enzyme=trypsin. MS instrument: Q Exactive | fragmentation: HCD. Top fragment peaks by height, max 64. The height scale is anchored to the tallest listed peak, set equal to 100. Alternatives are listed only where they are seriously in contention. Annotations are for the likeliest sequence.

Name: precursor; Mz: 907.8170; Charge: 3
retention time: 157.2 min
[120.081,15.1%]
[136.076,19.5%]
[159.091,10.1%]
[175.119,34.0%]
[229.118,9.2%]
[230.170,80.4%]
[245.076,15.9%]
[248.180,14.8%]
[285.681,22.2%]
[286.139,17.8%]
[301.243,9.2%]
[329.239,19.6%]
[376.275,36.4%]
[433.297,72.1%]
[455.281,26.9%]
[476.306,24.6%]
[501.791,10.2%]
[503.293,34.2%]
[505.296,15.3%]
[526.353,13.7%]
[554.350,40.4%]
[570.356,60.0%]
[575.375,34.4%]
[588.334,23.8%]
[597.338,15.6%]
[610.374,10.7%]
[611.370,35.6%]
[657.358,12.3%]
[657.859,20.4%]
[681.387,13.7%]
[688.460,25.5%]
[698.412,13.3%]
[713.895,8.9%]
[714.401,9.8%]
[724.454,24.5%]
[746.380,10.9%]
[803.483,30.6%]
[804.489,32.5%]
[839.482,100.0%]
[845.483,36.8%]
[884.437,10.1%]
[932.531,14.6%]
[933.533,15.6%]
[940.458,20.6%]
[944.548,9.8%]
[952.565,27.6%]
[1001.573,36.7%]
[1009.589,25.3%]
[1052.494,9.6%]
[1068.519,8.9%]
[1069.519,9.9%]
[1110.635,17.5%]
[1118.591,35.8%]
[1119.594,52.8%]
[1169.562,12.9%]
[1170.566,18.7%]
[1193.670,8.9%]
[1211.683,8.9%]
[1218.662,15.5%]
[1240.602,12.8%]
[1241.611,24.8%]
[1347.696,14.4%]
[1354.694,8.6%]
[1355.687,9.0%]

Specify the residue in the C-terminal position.
That is lysine (K).

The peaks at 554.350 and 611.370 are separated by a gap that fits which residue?
A gap of 57.020 fits glycine (G), residue mass 57.021.

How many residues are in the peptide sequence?
It contains 22 residues.

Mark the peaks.
imm. F	120.081
imm. Y	136.076
int(ID)	229.118
tag ion	230.170
y3²⁺	285.681
int(GID)	286.139
y1	376.275
y2	433.297
b3	455.281
a4	526.353
b4	554.350
y3	570.356
b5	611.370
y4-NH3	681.387
y4	698.412
b6	724.454
b7	839.482
y5	845.483
y6	944.548
b8	952.565
y7	1001.573
b9	1009.589
b10	1110.635
b11-H2O	1193.670
b11	1211.683
y10	1347.696

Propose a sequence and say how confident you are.
1) (tmt)-GPAVGIDLGTTYSC(cam)VGVFQHGK(tmt) - 99%